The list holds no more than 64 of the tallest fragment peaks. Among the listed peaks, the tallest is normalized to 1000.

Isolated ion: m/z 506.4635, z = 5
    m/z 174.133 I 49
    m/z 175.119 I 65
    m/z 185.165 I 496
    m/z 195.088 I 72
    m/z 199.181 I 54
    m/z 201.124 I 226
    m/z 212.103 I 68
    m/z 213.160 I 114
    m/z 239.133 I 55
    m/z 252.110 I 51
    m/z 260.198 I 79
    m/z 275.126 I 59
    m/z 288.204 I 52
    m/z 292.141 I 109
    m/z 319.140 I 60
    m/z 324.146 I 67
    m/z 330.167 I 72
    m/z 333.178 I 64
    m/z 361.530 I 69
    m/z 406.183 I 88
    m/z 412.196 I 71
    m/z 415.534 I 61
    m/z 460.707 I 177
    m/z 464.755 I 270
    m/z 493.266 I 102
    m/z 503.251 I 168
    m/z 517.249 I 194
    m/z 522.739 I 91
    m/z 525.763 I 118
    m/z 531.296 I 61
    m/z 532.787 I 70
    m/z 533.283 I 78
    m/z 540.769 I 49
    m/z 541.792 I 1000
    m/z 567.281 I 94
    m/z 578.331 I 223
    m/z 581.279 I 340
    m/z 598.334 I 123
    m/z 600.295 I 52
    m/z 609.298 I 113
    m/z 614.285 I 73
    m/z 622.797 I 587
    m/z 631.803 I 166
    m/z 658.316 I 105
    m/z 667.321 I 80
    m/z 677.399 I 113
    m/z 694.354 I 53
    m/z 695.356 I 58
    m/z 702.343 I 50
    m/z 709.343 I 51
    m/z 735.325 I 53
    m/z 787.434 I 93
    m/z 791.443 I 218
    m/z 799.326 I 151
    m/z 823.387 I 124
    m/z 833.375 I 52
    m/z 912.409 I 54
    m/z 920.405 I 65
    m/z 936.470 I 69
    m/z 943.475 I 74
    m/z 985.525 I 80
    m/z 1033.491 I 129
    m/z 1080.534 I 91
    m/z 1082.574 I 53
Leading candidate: SIEMHHQGLQTALPGHNVGFNIK
Reliability: confident
Chemical formula: C111H174N34O32S; Calculated mass: 2527.2754 Da; Explained intensity: 63%; Bond coverage: 15 of 22; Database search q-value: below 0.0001; Taxon: Danio rerio; Order not fixed by the main ion series: S1-I2, M4-H6, Q7-G8, G19-N21, I22-K23
Ions assigned: 195.088 int. GH | 201.124 b2 | 252.110 int. HN | 260.198 y2 | 275.126 int. HH | 292.141 int. PGH | 319.140 int. GFN | 330.167 b3 | 361.530 y10+++ | 406.183 int. PGHN | 460.707 b8++ | 464.755 y8++ | 493.266 y9++ | 517.249 b9++ | 533.283 y10-NH3++ | 541.792 y10++ | 578.331 y5 | 581.279 b10++ | 598.334 y11++ | 622.797 b11-H2O++ | 631.803 b11++ | 658.316 b12-H2O++ | 667.321 b12++ | 677.399 y6 | 735.325 b6 | 791.443 y7 | 920.405 b8 | 985.525 y9 | 1033.491 b9 | 1082.574 y10

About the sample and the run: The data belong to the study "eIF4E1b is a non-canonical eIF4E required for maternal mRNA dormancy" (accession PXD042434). Species of origin: Danio rerio. Proteolysis was carried out with trypsin. Fragmentation used: HCD.